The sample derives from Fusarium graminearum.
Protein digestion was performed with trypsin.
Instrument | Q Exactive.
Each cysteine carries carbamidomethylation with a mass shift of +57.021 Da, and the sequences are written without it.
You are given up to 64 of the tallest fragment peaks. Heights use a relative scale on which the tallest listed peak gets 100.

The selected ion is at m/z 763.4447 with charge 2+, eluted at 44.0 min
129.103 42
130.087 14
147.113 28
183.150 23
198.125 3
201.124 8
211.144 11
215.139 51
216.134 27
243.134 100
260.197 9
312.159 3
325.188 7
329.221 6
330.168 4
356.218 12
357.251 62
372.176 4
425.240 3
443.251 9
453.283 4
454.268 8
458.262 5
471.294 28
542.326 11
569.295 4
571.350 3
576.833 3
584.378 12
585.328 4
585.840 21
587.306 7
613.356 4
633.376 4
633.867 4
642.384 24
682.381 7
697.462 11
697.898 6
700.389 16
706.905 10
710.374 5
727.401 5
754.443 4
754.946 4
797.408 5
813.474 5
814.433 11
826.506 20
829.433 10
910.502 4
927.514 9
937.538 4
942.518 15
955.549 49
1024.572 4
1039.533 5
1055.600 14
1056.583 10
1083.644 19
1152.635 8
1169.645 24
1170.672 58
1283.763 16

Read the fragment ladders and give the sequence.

The 2+ precursor at m/z 763.4447 corresponds to a neutral mass of 1524.875 Da.

y ions in order from the C-terminus, measured from water plus a proton (19.018):
y1 147.113: +128.095 = K
y2 260.197: +113.084 = L/I
y3 357.251: +97.054 = P
y4 471.294: +114.043 = N
y5 584.378: +113.084 = L/I
y6 697.462: +113.084 = L/I
y7 826.506: +129.044 = E
y8 955.549: +129.043 = E
y9 1083.644: +128.095 = K
y10 1170.672: +87.028 = S
y11 1283.763: +113.091 = L/I
Last y ion to whole peptide (MH+): 242.12 = a gap, perhaps E + L/I, or K + N, or N + Q

b series, N-terminal end first, starting from the mass of a proton (1.007):
b2 243.134: +242.127 = a gap, perhaps E + L/I, or K + N
b3 356.218: +113.084 = L/I
b4 443.251: +87.033 = S
b5 571.350: +128.099 = K
b6 700.389: +129.039 = E
b7 829.433: +129.044 = E
b8 942.518: +113.085 = L/I
b9 1055.600: +113.082 = L/I
b10 1169.645: +114.045 = N
Interval from the last b ion to the full peptide (MH+ less H2O): 338.23 = an unresolved gap

So far the sequence reads <242.127>LSKEELLNPLK, with masses in place of the unread parts. Leu and Ile weigh the same, so both are written L.

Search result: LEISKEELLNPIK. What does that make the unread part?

LE weighs 242.127, for the gap of 242.127.
The whole peptide comes to 1524.876 Da, against 1524.875 measured.

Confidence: very strong
Fragment annotation: b2 (243.13); y3 (357.25); y10 (1170.67); a2 (215.14); y8 (955.55); y1-H2O (129.10); y4 (471.29); y1 (147.11); SK internal (216.13); b10 (1169.65); y11++ (642.38); PI-CO internal (183.15); y10++ (585.84); y7 (826.51); y9 (1083.64); b6 (700.39); y11 (1283.76); b8 (942.52); b9 (1055.60); y1-NH3 (130.09); y5 (584.38); b3 (356.22); y6 (697.46); PI internal (211.14); y9++ (542.33); b7 (829.43); y12++ (706.91); b4 (443.25); y2 (260.20); y4-NH3 (454.27); IS internal (201.12); b6-H2O (682.38); LNP internal (325.19); y12-H2O++ (697.90); ISK internal (329.22); EISK internal (458.26); b10++ (585.33); y8-H2O (937.54); y11-NH3++ (633.87); precursor-H2O++ 13C (754.95); EEL internal (372.18); precursor-H2O++ (754.44); EIS internal (330.17); y11-H2O++ (633.38); y4-H2O (453.28); b5 (571.35); EIS-H2O internal (312.16); b4-H2O (425.24); SK-H2O internal (198.13); y10-H2O++ (576.83)